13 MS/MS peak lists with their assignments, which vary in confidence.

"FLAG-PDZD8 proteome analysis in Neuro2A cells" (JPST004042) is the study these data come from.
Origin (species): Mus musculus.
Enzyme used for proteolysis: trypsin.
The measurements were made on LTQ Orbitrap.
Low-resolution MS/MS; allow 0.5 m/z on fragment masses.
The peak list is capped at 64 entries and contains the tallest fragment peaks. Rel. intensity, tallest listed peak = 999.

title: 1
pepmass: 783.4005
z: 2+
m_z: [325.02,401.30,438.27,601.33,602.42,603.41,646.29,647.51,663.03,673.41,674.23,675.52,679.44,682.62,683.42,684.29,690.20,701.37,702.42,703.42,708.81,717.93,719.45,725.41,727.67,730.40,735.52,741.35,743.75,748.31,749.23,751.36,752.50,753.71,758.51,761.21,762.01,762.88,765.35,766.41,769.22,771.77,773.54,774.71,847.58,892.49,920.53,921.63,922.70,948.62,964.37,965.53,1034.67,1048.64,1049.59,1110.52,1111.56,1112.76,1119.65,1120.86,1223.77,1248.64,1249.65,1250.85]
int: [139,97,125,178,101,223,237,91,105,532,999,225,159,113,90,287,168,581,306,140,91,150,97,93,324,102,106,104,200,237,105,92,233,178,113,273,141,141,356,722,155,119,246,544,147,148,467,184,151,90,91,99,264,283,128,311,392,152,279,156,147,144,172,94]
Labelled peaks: 401.30: y3, 603.41: y5, 674.23: y6, 773.54: y7, 920.53: y8, 1048.64: y9, 1119.65: y10, 1248.64: y11, 673.41: y12++, 646.29: b5, 892.49: b7, 774.71: precursor-H2O++, 921.63: y8 isotope, 1049.59: y9 isotope
Proposed sequence: (+57.02)-YPEAQFVASDILR
P(correct): 0.70
Lower-ranked matches: another sequence or form 0.30

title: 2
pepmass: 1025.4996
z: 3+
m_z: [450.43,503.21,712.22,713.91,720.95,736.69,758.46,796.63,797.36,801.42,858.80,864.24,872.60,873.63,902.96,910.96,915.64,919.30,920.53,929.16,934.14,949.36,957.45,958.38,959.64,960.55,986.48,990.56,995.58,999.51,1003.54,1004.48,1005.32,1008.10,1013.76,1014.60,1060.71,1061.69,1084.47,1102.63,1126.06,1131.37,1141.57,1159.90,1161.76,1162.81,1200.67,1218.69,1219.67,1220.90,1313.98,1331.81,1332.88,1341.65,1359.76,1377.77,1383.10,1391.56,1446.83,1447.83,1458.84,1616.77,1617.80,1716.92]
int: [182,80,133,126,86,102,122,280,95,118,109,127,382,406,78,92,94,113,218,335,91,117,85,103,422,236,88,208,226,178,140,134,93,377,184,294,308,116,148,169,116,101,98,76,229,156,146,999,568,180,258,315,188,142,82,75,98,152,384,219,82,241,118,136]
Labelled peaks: 758.46: y16++, 503.21: b5, 801.42: b9, 1084.47: b12, 1446.83: b16, 957.45: b20++, 796.63: b25+++, 902.96: y19-H2O++, 1200.67: y26-H2O++, 1331.81: b15-H2O, 1332.88: b15-H2O isotope, 1447.83: b16 isotope
Proposed sequence: LSKSSPGGSPVSPAPPLTDHSDGNTGGSSVGPQ
P(correct): 0.25
Lower-ranked matches: another sequence or form 0.75

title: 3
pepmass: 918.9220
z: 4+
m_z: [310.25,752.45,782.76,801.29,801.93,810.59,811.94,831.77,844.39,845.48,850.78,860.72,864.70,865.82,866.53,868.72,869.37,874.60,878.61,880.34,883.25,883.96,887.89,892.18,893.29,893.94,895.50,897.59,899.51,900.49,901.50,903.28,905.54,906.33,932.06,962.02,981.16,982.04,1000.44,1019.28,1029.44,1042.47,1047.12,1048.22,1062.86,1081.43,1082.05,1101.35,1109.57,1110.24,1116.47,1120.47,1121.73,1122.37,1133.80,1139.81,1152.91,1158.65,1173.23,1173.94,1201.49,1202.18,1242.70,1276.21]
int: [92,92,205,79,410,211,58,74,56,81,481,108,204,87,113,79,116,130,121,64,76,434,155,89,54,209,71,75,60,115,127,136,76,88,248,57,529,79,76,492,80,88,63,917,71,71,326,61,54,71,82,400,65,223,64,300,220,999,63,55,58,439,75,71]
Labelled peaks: 310.25: y2, 752.45: y6, 1120.47: y9, 810.59: y14++, 874.60: y15++, 1201.49: y21++, 850.78: y22+++, 932.06: y24+++, 981.16: y25+++, 1048.22: y27+++, 1158.65: y30+++, 880.34: b8, 1019.28: y26+++ or b18-NH3++
Proposed sequence: SIDDTSNFDEFPESDILKPTVTTSSH(+57.02)PETDYK
P(correct): 0.30
Lower-ranked matches: another sequence or form 0.70

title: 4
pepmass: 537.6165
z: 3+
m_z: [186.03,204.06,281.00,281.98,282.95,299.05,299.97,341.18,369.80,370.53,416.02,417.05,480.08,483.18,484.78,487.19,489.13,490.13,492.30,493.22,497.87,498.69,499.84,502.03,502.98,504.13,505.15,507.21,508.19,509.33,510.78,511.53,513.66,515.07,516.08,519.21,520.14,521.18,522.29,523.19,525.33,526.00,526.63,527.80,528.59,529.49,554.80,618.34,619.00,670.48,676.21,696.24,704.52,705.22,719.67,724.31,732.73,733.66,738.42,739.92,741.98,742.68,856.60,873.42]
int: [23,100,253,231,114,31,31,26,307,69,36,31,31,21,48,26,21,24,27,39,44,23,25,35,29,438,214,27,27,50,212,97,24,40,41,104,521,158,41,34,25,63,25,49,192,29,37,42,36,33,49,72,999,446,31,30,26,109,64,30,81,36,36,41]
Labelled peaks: 204.06: y2, 504.13: y5, 873.42: y8, 738.42: b6, 704.52: b12++, 369.80: b6++ or b9+++
Proposed sequence: (+57.02)-VGRRPDQQLQGDGK
P(correct): 0.55
Lower-ranked matches: VGRRPD(+57.02)QQLQGDGK 0.10; another sequence or form 0.35
The peaks do not settle the modification site.

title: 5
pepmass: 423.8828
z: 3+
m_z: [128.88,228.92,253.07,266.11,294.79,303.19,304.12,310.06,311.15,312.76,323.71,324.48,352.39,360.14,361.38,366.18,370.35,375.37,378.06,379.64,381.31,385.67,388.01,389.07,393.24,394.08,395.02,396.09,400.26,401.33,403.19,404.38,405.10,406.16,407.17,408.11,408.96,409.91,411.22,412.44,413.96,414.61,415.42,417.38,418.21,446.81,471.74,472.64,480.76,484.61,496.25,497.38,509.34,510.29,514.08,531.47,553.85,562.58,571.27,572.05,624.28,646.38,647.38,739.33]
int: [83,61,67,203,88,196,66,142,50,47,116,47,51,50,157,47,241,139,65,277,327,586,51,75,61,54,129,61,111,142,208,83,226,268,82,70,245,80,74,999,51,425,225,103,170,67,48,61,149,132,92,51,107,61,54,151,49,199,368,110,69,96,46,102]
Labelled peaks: 303.19: y2, 418.21: y3, 531.47: y4, 266.11: y4++, 646.38: y5, 323.71: y5++, 480.76: y7++, 310.06: b2, 496.25: b3, 624.28: b4, 312.76: b4++, 739.33: b5, 370.35: b5++, 484.61: b7++, 562.58: b8++, 375.37: b8+++, 400.26: y3-H2O, 647.38: y5 isotope
Proposed sequence: (+57.02)-DHWKDLDRK
P(correct): 0.40
Lower-ranked matches: DH(+57.02)WKDLDRK 0.30; D(+57.02)HWKDLDRK 0.05; another sequence or form 0.25
The peaks do not settle the modification site.

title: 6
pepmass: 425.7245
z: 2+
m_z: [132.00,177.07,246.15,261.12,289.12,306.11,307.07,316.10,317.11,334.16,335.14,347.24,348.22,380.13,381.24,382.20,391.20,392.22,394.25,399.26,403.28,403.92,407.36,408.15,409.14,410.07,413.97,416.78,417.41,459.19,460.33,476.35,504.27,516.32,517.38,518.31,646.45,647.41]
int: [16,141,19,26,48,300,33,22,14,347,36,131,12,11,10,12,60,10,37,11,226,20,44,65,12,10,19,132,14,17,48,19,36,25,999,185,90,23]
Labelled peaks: 347.24: y3, 460.33: y4, 517.38: y5, 646.45: y6, 334.16: b2, 391.20: b3, 504.27: b4, 316.10: b2-H2O, 177.07: a1, 306.11: a2, 416.78: precursor-H2O++, 392.22: b3 isotope, 518.31: y5 isotope, 647.41: y6 isotope
Proposed sequence: (+57.02)-FEGLTAR
P(correct): 0.70
Lower-ranked matches: another sequence or form 0.30

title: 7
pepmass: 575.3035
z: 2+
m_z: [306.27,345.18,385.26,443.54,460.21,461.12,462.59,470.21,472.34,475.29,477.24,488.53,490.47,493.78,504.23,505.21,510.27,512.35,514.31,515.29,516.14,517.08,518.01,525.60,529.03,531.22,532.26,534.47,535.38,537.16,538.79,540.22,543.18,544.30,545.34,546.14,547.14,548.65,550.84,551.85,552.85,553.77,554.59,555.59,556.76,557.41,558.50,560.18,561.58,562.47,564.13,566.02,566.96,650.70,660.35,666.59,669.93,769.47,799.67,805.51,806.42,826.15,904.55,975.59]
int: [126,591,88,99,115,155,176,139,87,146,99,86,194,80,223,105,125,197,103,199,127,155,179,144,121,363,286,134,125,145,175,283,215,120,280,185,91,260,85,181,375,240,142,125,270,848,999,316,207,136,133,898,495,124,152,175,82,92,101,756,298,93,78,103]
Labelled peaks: 345.18: y3, 460.21: y4, 531.22: y5, 660.35: y6, 490.47: b3, 805.51: b6, 904.55: b7, 975.59: b8, 472.34: b3-H2O, 306.27: a2, 566.02: precursor-H2O++, 806.42: b6 isotope
Proposed sequence: (+57.02)-YLREADVAR
P(correct): 0.40
Lower-ranked matches: another sequence or form 0.60

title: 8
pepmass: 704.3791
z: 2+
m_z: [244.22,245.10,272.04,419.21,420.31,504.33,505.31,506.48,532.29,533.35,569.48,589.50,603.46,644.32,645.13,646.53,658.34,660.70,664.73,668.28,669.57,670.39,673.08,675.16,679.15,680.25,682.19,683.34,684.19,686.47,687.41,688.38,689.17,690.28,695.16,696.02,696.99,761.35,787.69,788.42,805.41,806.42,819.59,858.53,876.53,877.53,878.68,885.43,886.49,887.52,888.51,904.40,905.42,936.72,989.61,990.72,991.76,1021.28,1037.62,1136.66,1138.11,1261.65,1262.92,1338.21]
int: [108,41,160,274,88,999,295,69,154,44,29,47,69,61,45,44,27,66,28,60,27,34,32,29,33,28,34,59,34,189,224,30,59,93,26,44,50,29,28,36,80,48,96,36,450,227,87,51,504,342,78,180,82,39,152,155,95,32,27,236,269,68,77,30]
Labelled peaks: 504.33: y4, 603.46: y5, 819.59: y7, 876.53: y8, 989.61: y9, 1136.66: y10, 272.04: b2, 419.21: b3, 532.29: b4, 805.41: b7, 904.40: b8, 1261.65: b11, 686.47: y6-H2O, 687.41: y6-NH3, 858.53: y8-H2O, 886.49: b8-H2O, 244.22: a2, 420.31: b3 isotope, 505.31: y4 isotope, 533.35: b4 isotope, 688.38: y6-NH3 isotope, 806.42: b7 isotope, 877.53: y8 isotope, 887.52: b8-H2O isotope, 905.42: b8 isotope
Proposed sequence: (+57.02)-DVFLGDTVPFIK
P(correct): 0.65
Lower-ranked matches: D(+57.02)VFLGDTVPFIK 0.05; another sequence or form 0.30
The peaks do not settle the modification site.

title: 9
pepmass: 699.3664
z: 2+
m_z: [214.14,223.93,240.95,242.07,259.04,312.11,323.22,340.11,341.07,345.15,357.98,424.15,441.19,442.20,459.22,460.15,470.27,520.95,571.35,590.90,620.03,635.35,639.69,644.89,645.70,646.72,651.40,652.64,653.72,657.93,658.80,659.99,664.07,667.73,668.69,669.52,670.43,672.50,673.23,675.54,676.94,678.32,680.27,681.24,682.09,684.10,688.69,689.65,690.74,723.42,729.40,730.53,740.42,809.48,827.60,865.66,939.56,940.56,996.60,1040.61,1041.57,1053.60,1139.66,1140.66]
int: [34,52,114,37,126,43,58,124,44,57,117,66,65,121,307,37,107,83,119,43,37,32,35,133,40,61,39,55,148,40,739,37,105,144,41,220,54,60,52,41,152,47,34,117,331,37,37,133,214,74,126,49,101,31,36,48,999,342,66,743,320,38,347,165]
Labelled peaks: 345.15: y3, 571.35: y5, 729.40: y7, 939.56: y9, 470.27: y9++, 1040.61: y10, 520.95: y10++, 1139.66: y11, 259.04: b2, 459.22: b4, 669.52: b6, 740.42: b7, 827.60: b8, 1053.60: b10, 340.11: b3-H2O, 441.19: b4-H2O, 442.20: b4-NH3, 651.40: b6-H2O, 723.42: b7-NH3, 809.48: b8-H2O, 460.15: b4 isotope, 670.43: b6 isotope, 730.53: y7 isotope, 940.56: y9 isotope, 1041.57: y10 isotope, 1140.66: y11 isotope
Proposed sequence: (+57.02)-NSVTPLASPEPTK
P(correct): 0.60
Lower-ranked matches: another sequence or form 0.40

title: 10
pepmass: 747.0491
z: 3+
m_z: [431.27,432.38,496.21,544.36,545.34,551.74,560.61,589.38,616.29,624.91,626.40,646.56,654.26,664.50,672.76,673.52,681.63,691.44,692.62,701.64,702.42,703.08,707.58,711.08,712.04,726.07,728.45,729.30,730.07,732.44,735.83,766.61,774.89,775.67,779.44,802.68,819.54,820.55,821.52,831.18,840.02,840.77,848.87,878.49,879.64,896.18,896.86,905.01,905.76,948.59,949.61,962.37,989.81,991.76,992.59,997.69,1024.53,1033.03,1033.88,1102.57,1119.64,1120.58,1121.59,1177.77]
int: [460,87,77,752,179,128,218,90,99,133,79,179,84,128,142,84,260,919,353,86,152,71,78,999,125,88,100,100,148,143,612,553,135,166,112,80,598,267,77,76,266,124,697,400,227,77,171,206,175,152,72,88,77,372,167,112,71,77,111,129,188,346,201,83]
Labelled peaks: no assignments
Proposed sequence: no peptide assigned

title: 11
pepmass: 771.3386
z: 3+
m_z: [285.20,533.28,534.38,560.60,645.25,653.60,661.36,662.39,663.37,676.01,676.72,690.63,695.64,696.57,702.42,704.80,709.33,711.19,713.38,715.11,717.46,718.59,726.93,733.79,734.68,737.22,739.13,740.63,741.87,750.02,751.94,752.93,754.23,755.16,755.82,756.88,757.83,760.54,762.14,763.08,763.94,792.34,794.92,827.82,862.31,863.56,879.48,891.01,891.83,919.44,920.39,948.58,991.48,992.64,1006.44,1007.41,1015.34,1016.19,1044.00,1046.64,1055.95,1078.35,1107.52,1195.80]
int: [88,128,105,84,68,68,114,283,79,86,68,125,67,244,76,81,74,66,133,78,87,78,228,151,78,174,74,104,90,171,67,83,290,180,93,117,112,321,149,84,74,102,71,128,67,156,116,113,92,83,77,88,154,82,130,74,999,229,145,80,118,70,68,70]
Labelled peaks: 533.28: y6, 662.39: y7, 862.31: y9, 676.72: y20+++, 285.20: b2, 645.25: y7-NH3, 661.36: y14++ or b12++, 991.48: y10 or b8, 663.37: y7 isotope
Proposed sequence: (+57.02)-LNPHKDNDGASDEAEEGGSQGK
P(correct): 0.30
Lower-ranked matches: LNPH(+57.02)KDNDGASDEAEEGGSQGK 0.05; another sequence or form 0.65
The peaks do not settle the modification site.

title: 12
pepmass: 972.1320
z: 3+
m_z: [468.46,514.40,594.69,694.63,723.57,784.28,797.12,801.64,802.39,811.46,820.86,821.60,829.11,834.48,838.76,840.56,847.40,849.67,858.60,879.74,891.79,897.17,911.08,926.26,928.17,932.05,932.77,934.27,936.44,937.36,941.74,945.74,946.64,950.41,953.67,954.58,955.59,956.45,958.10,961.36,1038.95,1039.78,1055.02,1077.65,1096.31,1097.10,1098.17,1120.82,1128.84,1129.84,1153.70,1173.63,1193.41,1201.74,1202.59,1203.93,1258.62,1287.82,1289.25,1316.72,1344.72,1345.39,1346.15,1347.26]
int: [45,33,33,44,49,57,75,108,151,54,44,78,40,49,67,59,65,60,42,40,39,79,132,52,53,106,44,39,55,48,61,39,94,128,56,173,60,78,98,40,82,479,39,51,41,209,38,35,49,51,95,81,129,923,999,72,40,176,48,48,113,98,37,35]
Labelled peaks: 956.45: y7, 797.12: y13++, 911.08: y15++, 946.64: y16++, 1038.95: y18++, 1201.74: y21++, 801.64: y21+++, 1258.62: y22++, 1344.72: y24++
Proposed sequence: LLDGNPLDGQAEVFGSDDDH(+57.02)IQFVQK
P(correct): 0.25
Lower-ranked matches: another sequence or form 0.75

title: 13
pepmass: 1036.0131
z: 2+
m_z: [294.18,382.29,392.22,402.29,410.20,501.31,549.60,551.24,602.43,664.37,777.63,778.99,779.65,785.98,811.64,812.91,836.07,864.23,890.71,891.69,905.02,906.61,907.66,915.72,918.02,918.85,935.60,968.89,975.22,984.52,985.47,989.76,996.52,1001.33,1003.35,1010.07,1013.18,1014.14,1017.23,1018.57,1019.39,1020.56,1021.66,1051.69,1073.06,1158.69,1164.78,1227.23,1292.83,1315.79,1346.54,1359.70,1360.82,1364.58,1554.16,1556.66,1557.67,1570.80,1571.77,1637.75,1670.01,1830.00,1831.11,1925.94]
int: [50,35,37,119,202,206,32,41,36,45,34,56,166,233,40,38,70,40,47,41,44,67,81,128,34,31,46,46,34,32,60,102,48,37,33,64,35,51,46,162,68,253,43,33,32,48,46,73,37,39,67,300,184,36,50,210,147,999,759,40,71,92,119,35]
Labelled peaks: 549.60: y4, 779.65: y6, 907.66: y7, 1020.56: y8, 1359.70: y11, 1570.80: y13, 785.98: y13++, 1670.01: y14, 1830.00: y15, 915.72: y15++, 402.29: b3, 501.31: b4, 1051.69: b9, 1164.78: b10, 1292.83: b11, 1637.75: b14, 1021.66: y8 isotope, 1360.82: y11 isotope, 1571.77: y13 isotope, 1831.11: y15 isotope
Proposed sequence: LQC(+57.02)VPNPELLQTEDC(+71.04)LK
P(correct): 0.75
Lower-ranked matches: another sequence or form 0.25